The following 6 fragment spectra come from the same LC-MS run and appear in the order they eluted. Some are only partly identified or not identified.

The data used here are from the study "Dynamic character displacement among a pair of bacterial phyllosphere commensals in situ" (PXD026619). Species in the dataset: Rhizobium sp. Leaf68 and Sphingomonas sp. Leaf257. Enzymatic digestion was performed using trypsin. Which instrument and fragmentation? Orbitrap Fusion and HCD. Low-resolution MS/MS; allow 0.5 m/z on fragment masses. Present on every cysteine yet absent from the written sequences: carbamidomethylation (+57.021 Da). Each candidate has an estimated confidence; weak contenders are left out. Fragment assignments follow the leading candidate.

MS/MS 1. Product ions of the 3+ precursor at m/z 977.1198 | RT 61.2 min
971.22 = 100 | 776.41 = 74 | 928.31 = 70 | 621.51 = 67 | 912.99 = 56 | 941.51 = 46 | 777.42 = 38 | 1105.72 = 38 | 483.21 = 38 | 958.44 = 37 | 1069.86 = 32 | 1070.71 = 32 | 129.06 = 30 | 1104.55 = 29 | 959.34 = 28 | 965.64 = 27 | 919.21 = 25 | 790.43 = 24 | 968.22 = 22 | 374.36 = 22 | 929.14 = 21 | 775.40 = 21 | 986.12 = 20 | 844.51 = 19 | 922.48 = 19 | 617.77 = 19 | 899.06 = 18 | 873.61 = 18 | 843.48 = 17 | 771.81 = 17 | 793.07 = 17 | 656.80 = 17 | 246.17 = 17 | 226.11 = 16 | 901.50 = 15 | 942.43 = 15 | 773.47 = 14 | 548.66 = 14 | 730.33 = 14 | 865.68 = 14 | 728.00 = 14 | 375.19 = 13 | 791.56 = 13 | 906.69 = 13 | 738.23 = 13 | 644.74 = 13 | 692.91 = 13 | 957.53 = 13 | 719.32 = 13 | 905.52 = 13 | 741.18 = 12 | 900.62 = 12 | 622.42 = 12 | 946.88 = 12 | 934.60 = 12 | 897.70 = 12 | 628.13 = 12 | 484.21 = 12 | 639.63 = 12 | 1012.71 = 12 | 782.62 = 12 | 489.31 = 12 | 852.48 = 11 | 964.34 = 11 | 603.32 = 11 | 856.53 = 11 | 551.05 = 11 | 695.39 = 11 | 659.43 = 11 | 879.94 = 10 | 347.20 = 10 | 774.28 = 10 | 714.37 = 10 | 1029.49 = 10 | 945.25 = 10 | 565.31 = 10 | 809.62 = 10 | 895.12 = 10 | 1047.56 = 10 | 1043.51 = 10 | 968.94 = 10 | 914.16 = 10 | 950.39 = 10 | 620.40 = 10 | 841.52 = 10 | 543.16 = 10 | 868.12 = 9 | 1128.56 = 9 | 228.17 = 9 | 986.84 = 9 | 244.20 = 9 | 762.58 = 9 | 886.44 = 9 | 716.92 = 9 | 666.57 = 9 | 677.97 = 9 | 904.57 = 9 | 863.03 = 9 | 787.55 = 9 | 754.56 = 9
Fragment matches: 246.17 y2 +VK, 374.36 y3 +K, 489.31 y4 +D, 620.40 y5 +M, 719.32 y6 +V, 790.43 y7 +A, 905.52 y8 +D, 1047.56 y10 +AA, 1104.55 y11 +G, 621.51 y12++ +H, 728.00 y15++ +AAA, 950.39 y19++, 986.12 y20++ +A, 1043.51 y21++ +D, 483.21 b5, 730.33 b7 +SC, 958.44 b9 +ID, 1128.56 b11 +AV, 844.51 b17++, 912.99 b18++ +H, 941.51 b19++ +G, 1012.71 b21++ +AA, 1069.86 b22++ +D, 1105.72 b23++ +A, 928.31 b28+++, 129.06 y1-H2O, 228.17 y2-H2O, 603.32 y5-NH3, 1029.49 b10 or y10-H2O, 484.21 b5 M+1, 791.56 y7 M+1, 959.34 b9 M+1
Proposed sequence: GRGPDSCIDAVGCEAAAHGAADAVMDKVK isolated at M+1 99%
Monoisotopic mass: 2927.3324 Da

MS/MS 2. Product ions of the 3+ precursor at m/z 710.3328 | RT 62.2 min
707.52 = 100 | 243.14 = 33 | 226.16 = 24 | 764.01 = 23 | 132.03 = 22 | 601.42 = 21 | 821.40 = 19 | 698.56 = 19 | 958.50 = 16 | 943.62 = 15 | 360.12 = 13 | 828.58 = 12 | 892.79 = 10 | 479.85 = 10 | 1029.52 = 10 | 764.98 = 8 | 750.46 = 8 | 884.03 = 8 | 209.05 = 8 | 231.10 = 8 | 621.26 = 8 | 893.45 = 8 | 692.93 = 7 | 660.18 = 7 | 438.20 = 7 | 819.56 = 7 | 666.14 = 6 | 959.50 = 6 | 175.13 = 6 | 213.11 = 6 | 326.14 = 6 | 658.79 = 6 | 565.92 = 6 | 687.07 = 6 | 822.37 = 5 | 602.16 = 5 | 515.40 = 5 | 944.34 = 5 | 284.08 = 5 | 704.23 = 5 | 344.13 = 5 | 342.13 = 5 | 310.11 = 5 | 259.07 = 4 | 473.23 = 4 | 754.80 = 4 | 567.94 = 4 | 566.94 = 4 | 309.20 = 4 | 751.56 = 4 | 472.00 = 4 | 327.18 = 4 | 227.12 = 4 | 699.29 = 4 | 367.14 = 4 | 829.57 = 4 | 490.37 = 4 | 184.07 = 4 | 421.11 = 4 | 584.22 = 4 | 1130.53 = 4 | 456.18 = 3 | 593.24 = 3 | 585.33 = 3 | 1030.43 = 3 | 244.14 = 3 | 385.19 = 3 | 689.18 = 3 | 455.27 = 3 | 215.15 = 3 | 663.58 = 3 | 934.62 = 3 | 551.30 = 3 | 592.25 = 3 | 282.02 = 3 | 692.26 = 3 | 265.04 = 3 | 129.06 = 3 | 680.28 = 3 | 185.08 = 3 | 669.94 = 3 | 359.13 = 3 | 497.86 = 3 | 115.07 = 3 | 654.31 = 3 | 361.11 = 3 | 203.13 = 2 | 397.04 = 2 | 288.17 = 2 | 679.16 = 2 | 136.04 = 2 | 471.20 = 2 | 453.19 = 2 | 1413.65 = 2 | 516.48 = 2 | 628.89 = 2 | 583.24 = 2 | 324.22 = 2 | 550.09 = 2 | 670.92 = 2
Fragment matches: 175.13 y1 +R, 288.17 y2 +I, 490.37 y4 +MA, 621.26 y5 +M, 750.46 y6 +E, 821.40 y7 +A, 958.50 y8 +H, 479.85 y8++, 1029.52 y9 +A, 515.40 y9++, 1130.53 y10 +T, 565.92 y10++, 601.42 y11++ +A, 658.79 y12++ +D, 1413.65 y13 +P, 707.52 y13++, 764.01 y14++ +L, 828.58 y15++ +E, 892.79 y16++ +E, 943.62 y17++ +T, 243.14 b2 +NQ, 473.23 b4 +TE, 654.31 b12++, 698.56 y13-H2O++, 884.03 y16-H2O++, 226.16 b2-NH3, 326.14 b3-H2O, 456.18 b4-NH3, 584.22 b5-H2O, 215.15 a2, 751.56 y6 M+1, 822.37 y7 M+1, 959.50 y8 M+1, 1030.43 y9 M+1
Proposed sequence: NQTEELPDATAHAEMMAIR isolated at M+1 99%
Monoisotopic mass: 2126.9725 Da

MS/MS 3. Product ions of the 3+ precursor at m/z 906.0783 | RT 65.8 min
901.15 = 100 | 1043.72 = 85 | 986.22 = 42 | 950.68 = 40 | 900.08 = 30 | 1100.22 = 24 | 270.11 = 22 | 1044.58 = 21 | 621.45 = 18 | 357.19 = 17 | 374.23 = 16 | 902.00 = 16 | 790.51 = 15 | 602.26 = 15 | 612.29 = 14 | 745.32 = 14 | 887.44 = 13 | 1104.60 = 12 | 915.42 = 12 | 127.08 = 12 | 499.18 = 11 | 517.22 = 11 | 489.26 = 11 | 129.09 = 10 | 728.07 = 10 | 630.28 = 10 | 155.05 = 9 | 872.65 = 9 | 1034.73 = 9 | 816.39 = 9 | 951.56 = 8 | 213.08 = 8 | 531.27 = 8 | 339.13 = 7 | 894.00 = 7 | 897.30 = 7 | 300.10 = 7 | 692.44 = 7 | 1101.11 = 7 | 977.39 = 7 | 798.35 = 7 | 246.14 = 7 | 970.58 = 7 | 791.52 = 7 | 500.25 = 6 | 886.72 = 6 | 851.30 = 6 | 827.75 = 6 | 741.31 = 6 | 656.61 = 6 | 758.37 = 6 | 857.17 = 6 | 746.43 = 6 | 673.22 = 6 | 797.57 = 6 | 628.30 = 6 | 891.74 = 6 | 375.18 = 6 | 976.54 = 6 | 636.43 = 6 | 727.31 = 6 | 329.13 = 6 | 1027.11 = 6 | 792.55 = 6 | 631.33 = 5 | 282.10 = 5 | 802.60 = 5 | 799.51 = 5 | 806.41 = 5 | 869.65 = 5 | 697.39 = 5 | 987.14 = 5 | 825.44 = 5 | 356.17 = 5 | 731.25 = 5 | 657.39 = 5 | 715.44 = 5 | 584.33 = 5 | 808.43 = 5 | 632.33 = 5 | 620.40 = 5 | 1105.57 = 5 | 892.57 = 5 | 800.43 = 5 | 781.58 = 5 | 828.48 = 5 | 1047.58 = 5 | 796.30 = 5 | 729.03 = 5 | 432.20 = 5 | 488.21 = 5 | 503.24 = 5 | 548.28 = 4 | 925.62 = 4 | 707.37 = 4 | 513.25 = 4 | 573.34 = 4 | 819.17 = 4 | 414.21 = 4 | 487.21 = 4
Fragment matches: 246.14 y2 +VK, 374.23 y3 +K, 489.26 y4 +D, 620.40 y5 +M, 790.51 y7 +AV, 976.54 y9 +AD, 1047.58 y10 +A, 1104.60 y11 +G, 621.45 y12++ +H, 692.44 y14++ +AA, 728.07 y15++ +A, 872.65 y17++ +CE, 901.15 y18++ +G, 950.68 y19++ +V, 986.22 y20++ +A, 1043.72 y21++ +D, 1100.22 y22++ +I, 155.05 b2 +GP, 270.11 b3 +D, 357.19 b4 +S, 517.22 b5 +C, 630.28 b6 +I, 745.32 b7 +D, 816.39 b8 +A, 915.42 b9 +V, 806.41 b16++, 129.09 y1-H2O, 1034.73 y21-H2O++, 339.13 b4-H2O, 499.18 b5-H2O, 612.29 b6-H2O, 727.31 b7-H2O, 798.35 b8-H2O, 127.08 a2, 602.26 a6, 887.44 a9 or y8-H2O, 900.08 precursor-H2O+++, 375.18 y3 M+1, 746.43 b7 M+1, 791.52 y7 M+1, 1105.57 y11 M+1
Proposed sequence: GPDSCIDAVGCEAAAHGAADAVMDKVK isolated at M+1 99%
Monoisotopic mass: 2714.2098 Da

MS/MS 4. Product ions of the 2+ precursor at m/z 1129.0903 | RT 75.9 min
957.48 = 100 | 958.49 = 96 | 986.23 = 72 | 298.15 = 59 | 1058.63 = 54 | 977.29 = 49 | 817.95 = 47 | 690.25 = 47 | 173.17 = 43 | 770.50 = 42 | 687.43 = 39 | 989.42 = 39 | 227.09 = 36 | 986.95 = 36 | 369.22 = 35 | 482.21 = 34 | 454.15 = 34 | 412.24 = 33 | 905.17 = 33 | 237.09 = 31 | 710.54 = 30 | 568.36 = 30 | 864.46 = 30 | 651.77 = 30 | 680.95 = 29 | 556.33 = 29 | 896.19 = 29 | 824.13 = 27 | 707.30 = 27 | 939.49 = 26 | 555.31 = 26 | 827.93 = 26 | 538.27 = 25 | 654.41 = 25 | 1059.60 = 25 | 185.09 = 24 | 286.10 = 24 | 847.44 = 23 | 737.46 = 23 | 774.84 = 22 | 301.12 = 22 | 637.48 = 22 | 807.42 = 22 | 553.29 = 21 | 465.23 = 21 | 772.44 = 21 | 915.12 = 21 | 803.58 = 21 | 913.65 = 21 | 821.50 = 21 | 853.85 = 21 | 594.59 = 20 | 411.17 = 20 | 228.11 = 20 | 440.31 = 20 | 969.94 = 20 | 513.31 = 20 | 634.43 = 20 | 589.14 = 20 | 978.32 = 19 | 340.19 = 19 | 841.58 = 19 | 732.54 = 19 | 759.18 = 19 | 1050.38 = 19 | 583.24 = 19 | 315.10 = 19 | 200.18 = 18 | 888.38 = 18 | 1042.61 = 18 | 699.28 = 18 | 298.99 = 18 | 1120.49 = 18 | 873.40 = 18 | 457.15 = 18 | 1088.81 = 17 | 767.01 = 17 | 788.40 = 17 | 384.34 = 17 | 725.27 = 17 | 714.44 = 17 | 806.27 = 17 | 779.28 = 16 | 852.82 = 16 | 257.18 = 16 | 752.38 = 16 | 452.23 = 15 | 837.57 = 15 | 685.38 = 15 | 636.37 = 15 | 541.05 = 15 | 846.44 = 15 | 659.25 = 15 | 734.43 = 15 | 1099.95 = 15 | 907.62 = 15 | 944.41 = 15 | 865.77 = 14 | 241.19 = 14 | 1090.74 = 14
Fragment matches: 411.17 y3 +YTK, 482.21 y4 +A, 553.29 y5 +A, 690.25 y6 +H, 803.58 y7 +I, 957.48 y9 +PG, 1058.63 y10 +T, 837.57 y16++, 986.23 y19++ +PEA, 173.17 b2 +TA, 286.10 b3 +L, 583.24 b6 +PEA, 654.41 b7 +A, 725.27 b8 +A, 465.23 y4-NH3, 939.49 y9-H2O, 636.37 b7-H2O, 707.30 b8-H2O, 555.31 a6, 1059.60 y10 M+1
Proposed sequence: TALPEAAAQTMLTPGIHAAYTK isolated at M+1 99%
Monoisotopic mass: 2255.1620 Da

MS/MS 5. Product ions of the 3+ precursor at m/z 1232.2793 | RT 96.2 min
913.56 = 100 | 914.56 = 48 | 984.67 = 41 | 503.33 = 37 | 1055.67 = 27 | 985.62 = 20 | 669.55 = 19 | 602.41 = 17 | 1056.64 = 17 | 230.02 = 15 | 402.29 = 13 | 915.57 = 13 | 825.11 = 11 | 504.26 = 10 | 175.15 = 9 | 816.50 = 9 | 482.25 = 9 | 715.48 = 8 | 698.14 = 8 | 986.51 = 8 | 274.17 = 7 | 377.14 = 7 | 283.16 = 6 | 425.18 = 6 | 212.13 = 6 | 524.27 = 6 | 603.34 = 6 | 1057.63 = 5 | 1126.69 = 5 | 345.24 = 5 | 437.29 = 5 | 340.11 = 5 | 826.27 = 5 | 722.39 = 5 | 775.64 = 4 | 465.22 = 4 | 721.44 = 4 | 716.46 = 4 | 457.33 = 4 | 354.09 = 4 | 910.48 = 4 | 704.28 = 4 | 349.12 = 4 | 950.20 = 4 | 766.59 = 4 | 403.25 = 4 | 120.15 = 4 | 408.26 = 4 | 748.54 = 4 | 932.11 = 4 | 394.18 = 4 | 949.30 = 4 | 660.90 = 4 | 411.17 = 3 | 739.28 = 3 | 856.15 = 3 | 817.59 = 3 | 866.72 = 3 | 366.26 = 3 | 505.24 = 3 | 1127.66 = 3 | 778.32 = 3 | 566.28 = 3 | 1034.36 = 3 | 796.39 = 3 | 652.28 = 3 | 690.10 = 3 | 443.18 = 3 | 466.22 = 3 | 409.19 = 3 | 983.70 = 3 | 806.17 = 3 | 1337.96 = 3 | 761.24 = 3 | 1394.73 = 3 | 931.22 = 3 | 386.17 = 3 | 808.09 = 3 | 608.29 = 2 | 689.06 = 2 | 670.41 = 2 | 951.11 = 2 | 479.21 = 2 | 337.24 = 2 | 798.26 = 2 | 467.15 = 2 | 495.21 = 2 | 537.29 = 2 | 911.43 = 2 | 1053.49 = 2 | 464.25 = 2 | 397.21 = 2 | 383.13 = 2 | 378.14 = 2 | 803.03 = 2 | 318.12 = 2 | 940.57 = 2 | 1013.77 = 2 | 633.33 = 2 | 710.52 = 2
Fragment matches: 175.15 y1 +R, 274.17 y2 +V, 345.24 y3 +A, 402.29 y4 +G, 503.33 y5 +T, 602.41 y6 +V, 715.48 y7 +L, 816.50 y8 +T, 913.56 y9 +P, 984.67 y10 +A, 1055.67 y11 +A, 1126.69 y12 +A, 669.55 y14++ +PN, 1394.73 y15 +G, 856.15 y19++, 950.20 y21++ +TS, 230.02 b2 +N[Deamidated]N, 377.14 b3 +F, 524.27 b4 +F, 739.28 b7 +GSA, 825.11 b15++, 212.13 b2-H2O, 120.15 immonium F, 378.14 b3 M+1, 403.25 y4 M+1, 504.26 y5 M+1, 603.34 y6 M+1, 716.46 y7 M+1, 817.59 y8 M+1, 914.56 y9 M+1, 985.62 y10 M+1, 1056.64 y11 M+1, 1127.66 y12 M+1
Proposed sequence: N[Deamidated]NFFGSAPLRNDTNVFTSTGGTGPNAAAPTLVTGAVR isolated at M+1 45% / NN[Deamidated]FFGSAPLRNDTNVFTSTGGTGPNAAAPTLVTGAVR isolated at M+1 40%

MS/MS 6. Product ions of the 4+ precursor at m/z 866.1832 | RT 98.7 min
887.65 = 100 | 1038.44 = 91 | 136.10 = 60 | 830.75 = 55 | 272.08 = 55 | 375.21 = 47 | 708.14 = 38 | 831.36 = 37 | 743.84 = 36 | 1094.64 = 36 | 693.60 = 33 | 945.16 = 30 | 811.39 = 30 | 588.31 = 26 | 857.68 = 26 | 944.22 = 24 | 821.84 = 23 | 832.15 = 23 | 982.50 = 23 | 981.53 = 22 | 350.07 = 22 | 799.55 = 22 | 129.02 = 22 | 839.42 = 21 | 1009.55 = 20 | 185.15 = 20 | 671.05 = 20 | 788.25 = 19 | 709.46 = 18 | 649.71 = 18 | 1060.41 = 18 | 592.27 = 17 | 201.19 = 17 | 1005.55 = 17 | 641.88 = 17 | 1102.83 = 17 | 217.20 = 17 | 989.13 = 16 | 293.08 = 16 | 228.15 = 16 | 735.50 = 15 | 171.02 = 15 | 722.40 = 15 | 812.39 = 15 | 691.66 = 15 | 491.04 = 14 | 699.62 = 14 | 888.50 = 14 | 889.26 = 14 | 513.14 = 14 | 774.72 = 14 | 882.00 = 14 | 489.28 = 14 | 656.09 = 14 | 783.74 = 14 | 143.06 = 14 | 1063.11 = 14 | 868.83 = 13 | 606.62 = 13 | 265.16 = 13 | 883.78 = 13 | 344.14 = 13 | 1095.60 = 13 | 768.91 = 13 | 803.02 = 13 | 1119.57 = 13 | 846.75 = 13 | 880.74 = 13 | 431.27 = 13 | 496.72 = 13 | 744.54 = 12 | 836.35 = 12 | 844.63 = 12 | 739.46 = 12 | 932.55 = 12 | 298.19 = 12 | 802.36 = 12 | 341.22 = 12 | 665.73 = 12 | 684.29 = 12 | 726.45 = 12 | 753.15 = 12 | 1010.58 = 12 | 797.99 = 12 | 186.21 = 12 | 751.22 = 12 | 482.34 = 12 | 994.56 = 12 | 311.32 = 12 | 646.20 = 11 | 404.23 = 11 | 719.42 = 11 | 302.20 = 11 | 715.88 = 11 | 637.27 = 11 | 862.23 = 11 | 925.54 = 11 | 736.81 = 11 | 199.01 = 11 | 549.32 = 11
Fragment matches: 375.21 y3 +PMK, 489.28 y4 +N, 588.31 y5 +V, 1060.41 y9, 831.36 y15++, 887.65 y16++ +I, 1038.44 y19++ +GMI, 431.27 b4, 981.53 b10, 1094.64 b11 +L, 722.40 b14++ +YEG, 844.63 b16++ +MI, 136.10 immonium Y, 1095.60 b11 M+1
Proposed sequence: GILFVGHGEALYEGMIIGEN[Deamidated]AKTDDLEVNPMK 65% / GILFVGHGEALYEGMIIGENAKTDDLEVNPMK isolated at M+1 25%
A deamidated peptide is hard to tell from a heavier isotope of the unmodified one.